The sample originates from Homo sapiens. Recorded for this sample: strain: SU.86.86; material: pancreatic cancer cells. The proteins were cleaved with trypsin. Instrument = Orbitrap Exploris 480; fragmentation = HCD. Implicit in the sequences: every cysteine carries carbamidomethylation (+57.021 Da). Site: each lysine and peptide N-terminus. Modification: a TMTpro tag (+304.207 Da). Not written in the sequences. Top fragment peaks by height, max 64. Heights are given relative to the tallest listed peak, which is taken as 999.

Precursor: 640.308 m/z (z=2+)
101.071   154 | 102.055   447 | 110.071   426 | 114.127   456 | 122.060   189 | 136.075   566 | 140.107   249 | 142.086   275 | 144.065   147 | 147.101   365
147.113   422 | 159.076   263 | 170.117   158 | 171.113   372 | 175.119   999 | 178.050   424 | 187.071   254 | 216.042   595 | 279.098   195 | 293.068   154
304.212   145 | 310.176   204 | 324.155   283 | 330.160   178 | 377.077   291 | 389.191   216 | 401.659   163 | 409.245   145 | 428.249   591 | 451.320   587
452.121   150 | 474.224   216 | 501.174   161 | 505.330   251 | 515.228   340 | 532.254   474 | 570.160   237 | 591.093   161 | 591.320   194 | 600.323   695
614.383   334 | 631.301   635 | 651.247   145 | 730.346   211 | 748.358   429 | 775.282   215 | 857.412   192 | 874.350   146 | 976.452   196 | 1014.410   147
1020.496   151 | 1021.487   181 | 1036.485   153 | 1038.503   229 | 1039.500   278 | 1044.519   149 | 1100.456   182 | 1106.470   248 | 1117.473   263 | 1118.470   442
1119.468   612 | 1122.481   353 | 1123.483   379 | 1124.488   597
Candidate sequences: {"TVY(ph)PMER": 0.99}
Modified residues: phosphorylation on Y3
Molecular formula: C47[13C]7H88N11[15N]2O18PS
Calculated mass: 1278.6004 Da
Matched intensity: 29%
Bonds covered: 5 of 6
Stretches of unproven order: P4-M5
Peak identities:
101.071   154 "?" | 102.055   447 "E immonium" | 110.071   426 "?" | 114.127   456 "?" | 122.060   189 "?" | 136.075   566 "Y immonium" | 140.107   249 "?" | 142.086   275 "?" | 144.065   147 "?" | 147.101   365 "?"
147.113   422 "?" | 159.076   263 "?" | 170.117   158 "?" | 171.113   372 "?" | 175.119   999 "y1" | 178.050   424 "?" | 187.071   254 "?" | 216.042   595 "Y(ph) immonium" | 279.098   195 "?" | 293.068   154 "?"
304.212   145 "?" | 310.176   204 "?" | 324.155   283 "?" | 330.160   178 "?" | 377.077   291 "?" | 389.191   216 "?" | 401.659   163 "?" | 409.245   145 "?" | 428.249   591 "?" | 451.320   587 "?"
452.121   150 "?" | 474.224   216 "?" | 501.174   161 "?" | 505.330   251 "b2" | 515.228   340 "y4-NH3" | 532.254   474 "y4" | 570.160   237 "?" | 591.093   161 "?" | 591.320   194 "prec-H3PO4++" | 600.323   695 "?"
614.383   334 "?" | 631.301   635 "prec-H2O++" | 651.247   145 "?" | 730.346   211 "b3-H2O" | 748.358   429 "b3" | 775.282   215 "y5" | 857.412   192 "?" | 874.350   146 "y6" | 976.452   196 "b5" | 1014.410   147 "?"
1020.496   151 "?" | 1021.487   181 "?" | 1036.485   153 "?" | 1038.503   229 "?" | 1039.500   278 "?" | 1044.519   149 "?" | 1100.456   182 "?" | 1106.470   248 "?" | 1117.473   263 "?" | 1118.470   442 "?"
1119.468   612 "?" | 1122.481   353 "?" | 1123.483   379 "?" | 1124.488   597 "?"